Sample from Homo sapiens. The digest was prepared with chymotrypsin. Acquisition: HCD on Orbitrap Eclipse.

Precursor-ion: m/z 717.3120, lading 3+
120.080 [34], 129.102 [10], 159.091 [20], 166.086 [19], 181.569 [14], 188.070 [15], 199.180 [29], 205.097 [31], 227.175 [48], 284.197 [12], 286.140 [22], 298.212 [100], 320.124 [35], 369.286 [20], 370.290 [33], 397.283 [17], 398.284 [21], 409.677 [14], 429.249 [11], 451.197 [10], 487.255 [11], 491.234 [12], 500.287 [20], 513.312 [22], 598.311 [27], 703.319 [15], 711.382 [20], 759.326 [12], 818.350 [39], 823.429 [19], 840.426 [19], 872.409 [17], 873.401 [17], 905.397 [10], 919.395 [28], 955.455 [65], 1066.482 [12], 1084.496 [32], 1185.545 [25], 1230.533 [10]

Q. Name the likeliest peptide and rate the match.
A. VGRC[Carbamidomethyl]TEDM[Oxidation]TEDELREFF, probability 99%

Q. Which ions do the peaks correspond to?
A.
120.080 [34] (imm F), 129.102 [10] (a2), 159.091 [20] (none), 166.086 [19] (y1), 181.569 [14] (none), 188.070 [15] (none), 199.180 [29] (none), 205.097 [31] (none), 227.175 [48] (none), 284.197 [12] (none), 286.140 [22] (none), 298.212 [100] (none), 320.124 [35] (none), 369.286 [20] (none), 370.290 [33] (none), 397.283 [17] (none), 398.284 [21] (none), 409.677 [14] (b7²⁺), 429.249 [11] (none), 451.197 [10] (none), 487.255 [11] (none), 491.234 [12] (none), 500.287 [20] (none), 513.312 [22] (none), 598.311 [27] (none), 703.319 [15] (b6), 711.382 [20] (y5), 759.326 [12] (none), 818.350 [39] (b7), 823.429 [19] (none), 840.426 [19] (y6), 872.409 [17] (none), 873.401 [17] (none), 905.397 [10] (none), 919.395 [28] (b15²⁺), 955.455 [65] (y7), 1066.482 [12] (y8-H2O), 1084.496 [32] (y8), 1185.545 [25] (y9), 1230.533 [10] (none)

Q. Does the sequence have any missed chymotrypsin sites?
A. 2 altogether: after L13 and F16.